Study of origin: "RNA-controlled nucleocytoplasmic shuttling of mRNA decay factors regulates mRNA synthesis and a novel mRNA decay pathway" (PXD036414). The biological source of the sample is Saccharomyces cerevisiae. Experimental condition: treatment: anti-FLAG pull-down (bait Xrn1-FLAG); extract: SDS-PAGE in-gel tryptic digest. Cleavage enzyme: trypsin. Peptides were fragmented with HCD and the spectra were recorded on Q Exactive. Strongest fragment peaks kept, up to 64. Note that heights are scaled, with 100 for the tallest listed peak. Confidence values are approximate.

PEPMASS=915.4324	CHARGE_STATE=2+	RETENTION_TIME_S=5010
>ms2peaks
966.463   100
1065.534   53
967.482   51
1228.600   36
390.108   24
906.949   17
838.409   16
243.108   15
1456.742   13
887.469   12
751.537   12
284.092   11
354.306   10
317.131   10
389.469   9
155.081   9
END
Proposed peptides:
  VNC[Carbamidomethyl]DLYVGASGNELYR: 0.90
Mods: carbamidomethylation on C3 | Molecular formula: C78H120N22O27S | Precursor mass error: +4.8 ppm | Matched intensity: 57% | Bond coverage: 4 of 15 | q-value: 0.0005 | Source protein: Ribosome biogenesis protein ENP2 (ENP2, P48234) | Species: Saccharomyces cerevisiae | Measured neutral mass: 1828.850 Da | Residues whose order the peaks leave open: V1-L5, G8-A9, S10-R16
Fragment ions:
ion	m/z
internal NC[Carbamidomethyl]D	390.108
y7	838.409
y9	966.463
y10	1065.534
y11	1228.600